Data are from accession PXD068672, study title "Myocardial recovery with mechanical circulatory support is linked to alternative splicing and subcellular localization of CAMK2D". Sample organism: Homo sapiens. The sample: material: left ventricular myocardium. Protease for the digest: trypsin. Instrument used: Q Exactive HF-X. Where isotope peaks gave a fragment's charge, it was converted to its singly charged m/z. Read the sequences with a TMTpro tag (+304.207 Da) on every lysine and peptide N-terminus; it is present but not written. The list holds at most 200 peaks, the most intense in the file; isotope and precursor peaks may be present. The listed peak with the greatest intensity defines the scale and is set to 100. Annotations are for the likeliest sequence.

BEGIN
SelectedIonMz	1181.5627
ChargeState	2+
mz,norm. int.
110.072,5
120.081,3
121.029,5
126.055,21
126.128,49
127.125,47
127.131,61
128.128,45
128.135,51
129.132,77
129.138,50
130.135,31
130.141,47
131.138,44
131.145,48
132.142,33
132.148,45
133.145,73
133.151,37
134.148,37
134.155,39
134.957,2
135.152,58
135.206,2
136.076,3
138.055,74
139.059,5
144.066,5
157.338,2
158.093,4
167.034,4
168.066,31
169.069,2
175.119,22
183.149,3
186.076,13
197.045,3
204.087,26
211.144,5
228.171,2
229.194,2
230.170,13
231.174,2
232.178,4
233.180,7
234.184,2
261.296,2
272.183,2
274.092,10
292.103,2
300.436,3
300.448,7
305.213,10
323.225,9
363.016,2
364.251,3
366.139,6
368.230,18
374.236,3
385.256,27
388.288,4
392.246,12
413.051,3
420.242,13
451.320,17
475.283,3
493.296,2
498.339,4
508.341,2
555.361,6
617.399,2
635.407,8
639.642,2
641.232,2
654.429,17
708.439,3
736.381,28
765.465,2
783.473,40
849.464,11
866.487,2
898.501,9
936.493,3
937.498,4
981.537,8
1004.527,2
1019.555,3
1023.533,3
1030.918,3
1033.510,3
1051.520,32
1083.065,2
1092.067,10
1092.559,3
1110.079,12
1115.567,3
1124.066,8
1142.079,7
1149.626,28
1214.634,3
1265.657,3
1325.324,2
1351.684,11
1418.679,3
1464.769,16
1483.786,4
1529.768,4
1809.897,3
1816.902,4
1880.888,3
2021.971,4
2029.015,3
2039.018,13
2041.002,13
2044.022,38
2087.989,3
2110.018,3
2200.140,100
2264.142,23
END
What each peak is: reporter ion = 126.13, reporter ion = 127.13, reporter ion = 127.13, reporter ion = 128.13, reporter ion = 128.14, reporter ion = 129.13, reporter ion = 129.14, reporter ion = 130.14, reporter ion = 130.14, reporter ion = 131.14, reporter ion = 131.15, reporter ion = 132.14, reporter ion = 132.15, reporter ion = 133.15, reporter ion = 133.15, reporter ion = 134.15, reporter ion = 134.16, reporter ion = 135.15, y1-17 = 158.09, y1 = 175.12, tag ion = 305.21, a1 = 364.25, y3-17 = 368.23, y3 = 385.26, b1 = 392.25, b2-18 = 475.28, b2 = 493.30, y4 = 498.34, y5 = 555.36, y6 = 654.43, b4 = 736.38, y7-18 = 765.47, y7 = 783.47, b5 = 849.46, y8 = 898.50, b6 = 936.49, y9-64 = 981.54, a7 = 1023.53, b7-18 = 1033.51, b7 = 1051.52
Call: STQDLSDVS(ph)M(ox)DEVGIPLR
Match confidence: firm, 99%
Modified residues: phosphorylation on S9 and oxidation on M10
Monoisotopic mass: 2361.1096 Da
Cleavages seen: 13 of 17
From protein: Sorbin and SH3 domain-containing protein 1 (SORBS1, Q9BX66)
Taxon: Homo sapiens
Precursor neutral mass: 2361.111 Da
Order not shown by the fragments: Q3-D4, V8-M10, P16-L17